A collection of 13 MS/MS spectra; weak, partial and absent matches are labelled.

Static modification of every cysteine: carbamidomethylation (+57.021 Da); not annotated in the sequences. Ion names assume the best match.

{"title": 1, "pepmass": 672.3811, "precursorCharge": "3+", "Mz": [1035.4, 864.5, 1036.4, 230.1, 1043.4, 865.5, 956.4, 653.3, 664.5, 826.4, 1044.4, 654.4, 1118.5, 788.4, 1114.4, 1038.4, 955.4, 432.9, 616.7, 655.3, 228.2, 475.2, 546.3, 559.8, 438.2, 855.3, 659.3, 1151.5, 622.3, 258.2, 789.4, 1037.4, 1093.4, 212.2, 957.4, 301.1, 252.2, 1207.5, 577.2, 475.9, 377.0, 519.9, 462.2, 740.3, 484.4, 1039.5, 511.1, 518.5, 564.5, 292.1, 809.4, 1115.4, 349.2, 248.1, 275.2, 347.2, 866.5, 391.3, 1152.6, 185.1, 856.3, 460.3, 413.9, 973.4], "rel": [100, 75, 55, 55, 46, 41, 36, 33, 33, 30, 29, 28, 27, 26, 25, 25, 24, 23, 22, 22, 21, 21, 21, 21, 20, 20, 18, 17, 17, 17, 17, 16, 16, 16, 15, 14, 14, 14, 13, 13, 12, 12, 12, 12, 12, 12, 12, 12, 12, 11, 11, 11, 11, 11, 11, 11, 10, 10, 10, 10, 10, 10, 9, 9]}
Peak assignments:
275.2 → y2 +KK
230.1 → y4(2+) +AL
653.3 → y6 +PP
864.5 → y8 +PN
432.9 → y8(2+)
228.2 → b5(2+)
809.4 → b9
484.4 → b11(2+) +AS
1038.4 → b12 +A
519.9 → b12(2+)
1151.5 → b13 +L
258.2 → y2-NH3
438.2 → b5-NH3
475.2 → b11-H2O(2+)
865.5 → y8 isotope
1039.5 → b12 isotope
1152.6 → b13 isotope
Ranking:
- KPSAAPEAGASALPNPPALKK: 90%
Modifications: none; Backbone bonds with an ion: 8 of 20; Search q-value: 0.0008; Protein match: Homeobox protein cut-like 1 (CUX1, P39880); Location: 766-786; Species: Homo sapiens

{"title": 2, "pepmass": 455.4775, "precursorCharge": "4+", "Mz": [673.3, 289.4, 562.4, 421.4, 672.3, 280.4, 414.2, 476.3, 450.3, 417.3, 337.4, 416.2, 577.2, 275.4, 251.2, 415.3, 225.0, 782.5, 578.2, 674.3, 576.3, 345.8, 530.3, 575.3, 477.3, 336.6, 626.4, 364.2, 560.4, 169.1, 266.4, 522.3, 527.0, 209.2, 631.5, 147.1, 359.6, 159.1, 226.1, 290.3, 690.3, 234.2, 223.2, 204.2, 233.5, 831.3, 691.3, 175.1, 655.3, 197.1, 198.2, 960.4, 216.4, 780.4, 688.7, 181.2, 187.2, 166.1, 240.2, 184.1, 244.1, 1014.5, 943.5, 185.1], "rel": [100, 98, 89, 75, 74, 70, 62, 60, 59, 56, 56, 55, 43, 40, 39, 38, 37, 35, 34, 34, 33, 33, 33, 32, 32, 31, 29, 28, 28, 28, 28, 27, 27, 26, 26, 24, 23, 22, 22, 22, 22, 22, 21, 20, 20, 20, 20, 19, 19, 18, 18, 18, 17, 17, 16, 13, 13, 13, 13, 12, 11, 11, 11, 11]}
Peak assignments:
147.1 → y1 +K
414.2 → y4 +PGI
943.5 → y8
1014.5 → y9 +A
576.3 → y10(2+) +H
688.7 → y12(2+) +HS
782.5 → y14(2+) +ST
522.3 → y14(3+)
831.3 → y15(2+) +P
159.1 → b2 +SA
780.4 → y7 or b15(2+)
Ranking:
- SAPSTHSHAYTQHPGIK: 90%
Modifications: none; Backbone bonds with an ion: 8 of 16; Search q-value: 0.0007; Protein match: Zinc finger protein 532 (ZNF532, Q9HCE3); Location: 881-897; Species: Homo sapiens

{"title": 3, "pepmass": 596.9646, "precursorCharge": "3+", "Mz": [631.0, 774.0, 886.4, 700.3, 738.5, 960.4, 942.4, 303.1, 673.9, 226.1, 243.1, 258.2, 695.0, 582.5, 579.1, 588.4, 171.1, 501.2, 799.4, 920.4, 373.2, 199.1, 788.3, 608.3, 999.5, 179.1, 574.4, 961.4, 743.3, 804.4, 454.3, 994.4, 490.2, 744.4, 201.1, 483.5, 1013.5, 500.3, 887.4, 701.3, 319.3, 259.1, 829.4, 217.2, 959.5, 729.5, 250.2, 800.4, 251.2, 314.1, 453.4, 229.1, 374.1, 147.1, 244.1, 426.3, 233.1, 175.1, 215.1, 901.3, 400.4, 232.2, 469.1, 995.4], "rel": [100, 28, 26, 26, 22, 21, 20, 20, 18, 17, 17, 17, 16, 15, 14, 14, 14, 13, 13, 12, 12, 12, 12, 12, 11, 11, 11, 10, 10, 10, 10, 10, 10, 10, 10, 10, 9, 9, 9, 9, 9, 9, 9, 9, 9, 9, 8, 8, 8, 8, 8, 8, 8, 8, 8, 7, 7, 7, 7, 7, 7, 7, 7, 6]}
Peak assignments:
147.1 → y1 +K
373.2 → y3 +PE
501.2 → y4 +K
700.3 → y6 +AQ
799.4 → y7 +V
886.4 → y8 +S
999.5 → y9 +L
500.3 → y9(2+)
608.3 → y11(2+) +SE
673.9 → y12(2+) +M
738.5 → y13(2+) +E
774.0 → y14(2+) +A
243.1 → b2 +NQ
314.1 → b3 +A
215.1 → a2
701.3 → y6 isotope
800.4 → y7 isotope
887.4 → y8 isotope
Ranking:
- NQAEMSELSVAQKPEK: 99%
Modifications: none; Backbone bonds with an ion: 11 of 15; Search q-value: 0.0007

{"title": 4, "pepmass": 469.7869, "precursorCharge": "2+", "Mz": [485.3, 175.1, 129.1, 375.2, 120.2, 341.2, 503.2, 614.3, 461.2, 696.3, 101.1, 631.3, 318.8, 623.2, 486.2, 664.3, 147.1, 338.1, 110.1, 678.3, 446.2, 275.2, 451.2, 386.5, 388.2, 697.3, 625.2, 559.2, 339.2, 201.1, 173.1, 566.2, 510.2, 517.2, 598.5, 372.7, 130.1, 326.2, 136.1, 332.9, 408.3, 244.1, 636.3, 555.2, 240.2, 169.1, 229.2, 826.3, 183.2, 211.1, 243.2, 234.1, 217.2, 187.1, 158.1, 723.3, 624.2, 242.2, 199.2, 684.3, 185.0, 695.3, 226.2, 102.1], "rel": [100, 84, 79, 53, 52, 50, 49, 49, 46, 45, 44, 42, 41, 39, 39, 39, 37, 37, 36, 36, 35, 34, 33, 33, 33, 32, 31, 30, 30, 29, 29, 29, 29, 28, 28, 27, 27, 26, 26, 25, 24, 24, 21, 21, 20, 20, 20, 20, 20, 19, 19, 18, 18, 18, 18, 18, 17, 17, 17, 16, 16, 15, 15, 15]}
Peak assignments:
147.1 → y1 +K
275.2 → y2 +K
388.2 → y3 +L
485.3 → y4 +P
243.2 → y4(2+)
598.5 → y5 +I
240.2 → b2 +[-17.0265]-QQ
341.2 → b3 +T
664.3 → b6 +IPL
129.1 → y1-H2O
486.2 → y4 isotope
Ranking:
- [-17.0265]-QQTIPLKK: 99%
Modifications: cyclisation to pyroglutamate on the N-terminus; Backbone bonds with an ion: 6 of 7; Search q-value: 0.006; Protein match: HAUS augmin-like complex subunit 1 (HAUS1, Q96CS2); Location: 229-236; Species: Homo sapiens

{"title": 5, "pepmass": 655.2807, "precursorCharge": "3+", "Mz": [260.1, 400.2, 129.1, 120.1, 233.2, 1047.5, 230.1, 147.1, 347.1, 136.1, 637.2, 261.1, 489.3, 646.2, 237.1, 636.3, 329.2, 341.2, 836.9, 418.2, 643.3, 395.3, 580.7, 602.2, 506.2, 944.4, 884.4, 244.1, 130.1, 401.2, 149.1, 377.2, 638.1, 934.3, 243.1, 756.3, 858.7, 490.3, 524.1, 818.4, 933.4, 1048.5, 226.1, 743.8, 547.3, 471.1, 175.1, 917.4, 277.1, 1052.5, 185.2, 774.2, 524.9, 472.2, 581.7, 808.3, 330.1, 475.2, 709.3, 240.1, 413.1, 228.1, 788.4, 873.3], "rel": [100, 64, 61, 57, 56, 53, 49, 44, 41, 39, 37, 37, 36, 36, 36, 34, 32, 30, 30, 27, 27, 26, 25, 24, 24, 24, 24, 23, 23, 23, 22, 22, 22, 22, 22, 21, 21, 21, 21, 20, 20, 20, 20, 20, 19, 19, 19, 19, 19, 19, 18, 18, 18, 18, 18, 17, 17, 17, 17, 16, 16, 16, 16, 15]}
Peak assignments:
175.1 → y1 +R
944.4 → y7
580.7 → y9(2+) +ES
709.3 → y11(2+) +EQ
774.2 → y12(2+) +E
418.2 → b4
547.3 → b5 +E
933.4 → b8 +EQE
230.1 → b2-H2O
400.2 → b4-H2O
277.1 → a3
120.1 → imm(F)
401.2 → b4-H2O isotope
Ranking:
- SCGLEEQESPHEVCFR: 99%
Modifications: only the fixed ones; Backbone bonds with an ion: 6 of 15; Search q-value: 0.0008; Protein match: Zinc finger protein 30 homolog (ZFP30, Q9Y2G7); Location: 111-126; Species: Homo sapiens

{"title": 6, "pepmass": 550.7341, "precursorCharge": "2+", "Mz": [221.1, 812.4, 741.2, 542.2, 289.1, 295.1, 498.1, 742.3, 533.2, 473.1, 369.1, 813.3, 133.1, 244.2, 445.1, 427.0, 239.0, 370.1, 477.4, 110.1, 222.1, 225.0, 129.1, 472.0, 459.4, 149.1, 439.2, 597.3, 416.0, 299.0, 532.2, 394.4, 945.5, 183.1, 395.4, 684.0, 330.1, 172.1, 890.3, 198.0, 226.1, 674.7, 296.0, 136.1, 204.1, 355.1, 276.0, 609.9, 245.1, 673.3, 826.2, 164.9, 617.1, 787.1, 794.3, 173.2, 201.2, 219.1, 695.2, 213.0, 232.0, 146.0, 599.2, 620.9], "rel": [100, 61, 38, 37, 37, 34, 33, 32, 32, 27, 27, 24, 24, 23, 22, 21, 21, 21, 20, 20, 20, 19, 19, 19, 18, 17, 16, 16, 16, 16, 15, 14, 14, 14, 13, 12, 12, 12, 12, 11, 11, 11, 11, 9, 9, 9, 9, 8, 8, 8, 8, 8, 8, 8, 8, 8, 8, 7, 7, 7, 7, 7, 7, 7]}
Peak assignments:
498.1 → y3 +CYR
597.3 → y4 +V
684.0 → y5 +S
741.2 → y6 +G
812.4 → y7 +A
129.1 → b2 +AG
289.1 → b3 +C
794.3 → y7-H2O
136.1 → imm(Y)
813.3 → y7 isotope
Ranking:
- AGCAGSVCYR: 99%
Modifications: only the fixed ones; Backbone bonds with an ion: 6 of 9; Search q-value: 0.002; Protein match: Adenine nucleotide translocase lysine N-methyltransferase (ANTKMT, Q9BQD7); Location: 121-130; Species: Homo sapiens

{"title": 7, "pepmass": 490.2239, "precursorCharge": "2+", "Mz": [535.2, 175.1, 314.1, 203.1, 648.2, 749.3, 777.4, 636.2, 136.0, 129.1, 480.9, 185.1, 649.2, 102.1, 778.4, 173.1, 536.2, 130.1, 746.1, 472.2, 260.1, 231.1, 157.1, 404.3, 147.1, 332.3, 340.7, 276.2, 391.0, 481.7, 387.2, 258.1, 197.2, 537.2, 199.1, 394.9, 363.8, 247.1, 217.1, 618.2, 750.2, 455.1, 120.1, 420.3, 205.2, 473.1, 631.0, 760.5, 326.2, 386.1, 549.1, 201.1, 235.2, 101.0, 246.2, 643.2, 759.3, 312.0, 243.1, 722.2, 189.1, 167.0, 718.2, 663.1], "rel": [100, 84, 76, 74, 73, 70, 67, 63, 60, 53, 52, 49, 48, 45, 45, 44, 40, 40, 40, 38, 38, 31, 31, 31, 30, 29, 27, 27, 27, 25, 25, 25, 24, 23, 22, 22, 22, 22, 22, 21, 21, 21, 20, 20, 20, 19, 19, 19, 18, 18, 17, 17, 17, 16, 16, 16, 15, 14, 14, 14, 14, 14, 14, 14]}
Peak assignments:
147.1 → y1 +K
276.2 → y2 +E
404.3 → y3 +Q
535.2 → y4 +M
648.2 → y5 +I
777.4 → y6 +E
203.1 → b2 +DS
332.3 → b3 +E
129.1 → y1-H2O
387.2 → y3-NH3
185.1 → b2-H2O
314.1 → b3-H2O
175.1 → a2
536.2 → y4 isotope
Ranking:
- DSEIMQEK: 99%
Modifications: none; Backbone bonds with an ion: 6 of 7; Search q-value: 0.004; Protein match: Isoform Short of Small EDRK-rich factor 1 (SERF1A, O75920-2); Location: 40-47; Species: Homo sapiens

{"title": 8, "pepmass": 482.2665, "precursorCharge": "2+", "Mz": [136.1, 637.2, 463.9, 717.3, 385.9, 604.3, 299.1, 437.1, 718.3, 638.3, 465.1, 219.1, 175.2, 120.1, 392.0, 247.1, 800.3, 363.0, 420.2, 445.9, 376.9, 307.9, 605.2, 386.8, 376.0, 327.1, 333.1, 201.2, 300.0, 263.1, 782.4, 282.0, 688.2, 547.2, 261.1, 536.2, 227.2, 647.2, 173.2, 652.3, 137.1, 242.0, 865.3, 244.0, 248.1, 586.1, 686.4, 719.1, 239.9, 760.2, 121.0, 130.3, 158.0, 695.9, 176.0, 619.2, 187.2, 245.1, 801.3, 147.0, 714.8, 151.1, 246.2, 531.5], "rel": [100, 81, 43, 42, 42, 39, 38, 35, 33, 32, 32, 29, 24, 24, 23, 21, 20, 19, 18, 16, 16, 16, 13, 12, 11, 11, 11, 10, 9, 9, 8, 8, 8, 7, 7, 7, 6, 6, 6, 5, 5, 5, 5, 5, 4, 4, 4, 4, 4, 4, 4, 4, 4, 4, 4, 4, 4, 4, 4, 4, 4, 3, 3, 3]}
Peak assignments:
175.2 → y1 +R
333.1 → y3 +TG
547.2 → y5 +VD
604.3 → y6 +G
717.3 → y7 +L
247.1 → b2 +VF
158.0 → y1-NH3
219.1 → a2
120.1 → imm(F)
605.2 → y6 isotope
Ranking:
- VFLGVDTGR: 98%
Modifications: none; Backbone bonds with an ion: 5 of 8; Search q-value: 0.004; Protein match: Palmitoyltransferase ZDHHC16 (ZDHHC16, Q969W1); Location: 332-340; Species: Homo sapiens

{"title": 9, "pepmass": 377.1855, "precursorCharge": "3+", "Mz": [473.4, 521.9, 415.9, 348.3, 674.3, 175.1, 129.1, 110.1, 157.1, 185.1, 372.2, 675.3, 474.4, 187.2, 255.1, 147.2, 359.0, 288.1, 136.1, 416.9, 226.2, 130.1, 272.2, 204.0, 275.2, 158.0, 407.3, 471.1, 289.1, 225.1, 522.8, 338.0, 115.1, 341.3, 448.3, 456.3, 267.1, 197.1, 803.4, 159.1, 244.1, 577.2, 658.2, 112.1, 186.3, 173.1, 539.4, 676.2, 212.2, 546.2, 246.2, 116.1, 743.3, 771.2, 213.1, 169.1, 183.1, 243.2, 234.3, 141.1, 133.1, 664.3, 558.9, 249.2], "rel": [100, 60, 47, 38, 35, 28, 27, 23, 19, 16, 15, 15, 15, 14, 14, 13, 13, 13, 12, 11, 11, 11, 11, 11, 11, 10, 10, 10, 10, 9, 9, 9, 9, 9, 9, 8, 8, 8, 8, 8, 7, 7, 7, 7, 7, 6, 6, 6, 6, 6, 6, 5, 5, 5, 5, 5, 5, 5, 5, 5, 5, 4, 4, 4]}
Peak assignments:
175.1 → y1 +R
288.1 → y2 +I
448.3 → y3 +C
577.2 → y4 +E
674.3 → y5 +P
338.0 → y5(2+)
415.9 → y6(2+) +R
473.4 → y7(2+) +D
521.9 → y8(2+) +P
348.3 → y8(3+)
185.1 → b2 +SP
456.3 → b4 +DR
664.3 → b6-H2O
272.2 → a3
157.1 → a2 or y1-H2O
675.3 → y5 isotope
Ranking:
- SPDRPECIR: 99%
Modifications: only the fixed ones; Backbone bonds with an ion: 8 of 8; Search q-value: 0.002; Protein match: Mediator of RNA polymerase II transcription subunit 13 (MED13, Q9UHV7); Location: 1750-1758; Species: Homo sapiens

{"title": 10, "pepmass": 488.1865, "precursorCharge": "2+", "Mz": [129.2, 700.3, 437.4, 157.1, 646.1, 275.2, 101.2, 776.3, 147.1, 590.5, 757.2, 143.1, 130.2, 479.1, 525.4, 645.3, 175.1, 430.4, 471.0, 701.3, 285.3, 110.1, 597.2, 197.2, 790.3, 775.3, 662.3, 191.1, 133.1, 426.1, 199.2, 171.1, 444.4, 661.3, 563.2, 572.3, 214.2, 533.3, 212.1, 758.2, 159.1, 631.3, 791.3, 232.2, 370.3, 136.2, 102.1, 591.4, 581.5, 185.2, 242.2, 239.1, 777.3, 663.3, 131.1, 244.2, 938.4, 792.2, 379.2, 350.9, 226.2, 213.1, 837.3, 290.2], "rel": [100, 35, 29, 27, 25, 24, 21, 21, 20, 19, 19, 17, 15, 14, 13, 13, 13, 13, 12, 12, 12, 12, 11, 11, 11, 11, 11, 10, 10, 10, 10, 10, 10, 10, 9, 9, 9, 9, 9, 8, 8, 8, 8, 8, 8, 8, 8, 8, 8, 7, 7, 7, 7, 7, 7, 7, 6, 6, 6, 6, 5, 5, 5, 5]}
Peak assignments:
175.1 → y1 +R
232.2 → y2 +G
597.2 → y5 +YSD
757.2 → y6 +C
157.1 → y1-H2O
214.2 → y2-H2O
191.1 → a2
350.9 → a3
479.1 → prec-H2O(2+)
136.2 → imm(Y)
758.2 → y6 isotope
Ranking:
- SMCYSDGR: 90%
Modifications: only the fixed ones; Backbone bonds with an ion: 4 of 7; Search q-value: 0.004; Protein match: Cell division cycle-associated protein 2 (CDCA2, Q69YH5); Location: 833-840; Species: Homo sapiens

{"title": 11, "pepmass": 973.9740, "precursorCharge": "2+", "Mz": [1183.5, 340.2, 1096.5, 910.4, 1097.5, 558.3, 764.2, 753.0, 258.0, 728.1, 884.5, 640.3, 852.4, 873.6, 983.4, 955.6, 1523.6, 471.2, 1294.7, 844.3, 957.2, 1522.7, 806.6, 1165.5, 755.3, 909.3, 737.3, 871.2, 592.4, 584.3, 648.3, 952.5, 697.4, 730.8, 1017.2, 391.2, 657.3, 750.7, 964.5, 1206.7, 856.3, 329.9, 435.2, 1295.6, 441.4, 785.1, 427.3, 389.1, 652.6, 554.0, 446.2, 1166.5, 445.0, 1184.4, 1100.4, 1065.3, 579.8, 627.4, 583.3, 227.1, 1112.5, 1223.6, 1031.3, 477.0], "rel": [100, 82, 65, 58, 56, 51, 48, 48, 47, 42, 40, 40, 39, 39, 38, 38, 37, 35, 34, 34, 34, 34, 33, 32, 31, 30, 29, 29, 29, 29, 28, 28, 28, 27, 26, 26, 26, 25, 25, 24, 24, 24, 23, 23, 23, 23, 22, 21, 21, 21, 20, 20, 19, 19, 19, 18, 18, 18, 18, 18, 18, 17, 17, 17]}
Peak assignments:
554.0 → y5
764.2 → y7 +PL
964.5 → y9 +LS
737.3 → b7
884.5 → b8 +F
983.4 → b9 +V
1096.5 → b10 +L
1183.5 → b11 +S
592.4 → b11(2+)
697.4 → b13(2+) +PL
1522.7 → b14 +E
648.3 → b6-H2O
1165.5 → b11-H2O
856.3 → a8
1097.5 → b10 isotope
1184.4 → b11 isotope
1523.6 → b14 isotope
Ranking:
- [-17.0265]-QEAKPEAFVLSPLEMSST: 90%
Modifications: cyclisation to pyroglutamate on the N-terminus; Backbone bonds with an ion: 7 of 17; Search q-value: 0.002; Protein match: Mediator of DNA damage checkpoint protein 1 (MDC1, Q14676); Location: 2072-2089; Species: Homo sapiens

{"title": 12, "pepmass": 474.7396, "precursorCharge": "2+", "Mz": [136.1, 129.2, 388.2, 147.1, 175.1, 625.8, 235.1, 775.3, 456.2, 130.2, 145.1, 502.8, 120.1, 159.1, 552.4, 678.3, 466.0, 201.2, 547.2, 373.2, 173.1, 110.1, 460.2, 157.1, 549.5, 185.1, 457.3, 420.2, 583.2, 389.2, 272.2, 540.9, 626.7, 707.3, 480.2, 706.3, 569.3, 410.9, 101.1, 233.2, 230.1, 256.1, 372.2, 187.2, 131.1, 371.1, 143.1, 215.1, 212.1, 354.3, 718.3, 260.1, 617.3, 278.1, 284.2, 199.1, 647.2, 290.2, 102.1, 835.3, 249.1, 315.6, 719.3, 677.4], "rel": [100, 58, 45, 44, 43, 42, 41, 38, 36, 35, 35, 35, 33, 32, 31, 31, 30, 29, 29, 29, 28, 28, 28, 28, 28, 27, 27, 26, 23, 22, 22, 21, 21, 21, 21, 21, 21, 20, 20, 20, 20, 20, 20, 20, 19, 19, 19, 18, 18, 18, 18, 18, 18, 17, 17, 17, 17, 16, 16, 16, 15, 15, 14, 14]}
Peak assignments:
175.1 → y1 +R
272.2 → y2 +P
547.2 → y4 +FQ
707.3 → y5 +C
354.3 → y5(2+)
835.3 → y6 +Q
677.4 → b5
157.1 → y1-H2O
466.0 → prec-H2O(2+)
120.1 → imm(F)
Ranking:
- LQCFQPR: 80%

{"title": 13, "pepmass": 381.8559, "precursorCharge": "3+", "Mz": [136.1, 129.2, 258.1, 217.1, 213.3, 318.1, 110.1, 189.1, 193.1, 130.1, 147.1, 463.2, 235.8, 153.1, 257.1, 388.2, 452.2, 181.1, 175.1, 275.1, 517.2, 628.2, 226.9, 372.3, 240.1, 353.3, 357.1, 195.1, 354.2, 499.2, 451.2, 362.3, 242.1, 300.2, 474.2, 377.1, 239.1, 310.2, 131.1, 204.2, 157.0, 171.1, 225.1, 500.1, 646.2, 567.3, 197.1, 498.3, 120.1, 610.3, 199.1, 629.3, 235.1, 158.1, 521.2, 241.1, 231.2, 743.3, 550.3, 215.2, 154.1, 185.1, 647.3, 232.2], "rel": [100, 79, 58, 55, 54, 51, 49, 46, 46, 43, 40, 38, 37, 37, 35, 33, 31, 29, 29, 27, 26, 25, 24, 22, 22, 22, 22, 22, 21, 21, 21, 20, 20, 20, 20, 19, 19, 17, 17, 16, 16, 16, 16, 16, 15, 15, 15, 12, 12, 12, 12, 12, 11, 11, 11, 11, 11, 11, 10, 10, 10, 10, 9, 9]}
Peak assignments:
147.1 → y1 +K
275.1 → y2 +K
388.2 → y3 +L
517.2 → y4 +E
646.2 → y5 +E
452.2 → y7(2+) +QE
257.1 → y2-H2O
Ranking:
- [-17.0265]-QEQEEELKK: 90%
Modifications: cyclisation to pyroglutamate on the N-terminus; Backbone bonds with an ion: 6 of 8; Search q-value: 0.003; Protein match: DnaJ homolog subfamily C member 25 (DNAJC25, Q9H1X3); Location: 324-332; Species: Homo sapiens

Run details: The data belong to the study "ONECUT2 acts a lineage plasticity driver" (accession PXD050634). Sample species: Homo sapiens. Protein cleavage by trypsin. Source instrument: Orbitrap Fusion Lumos. Fragment tolerance: 0.5 m/z.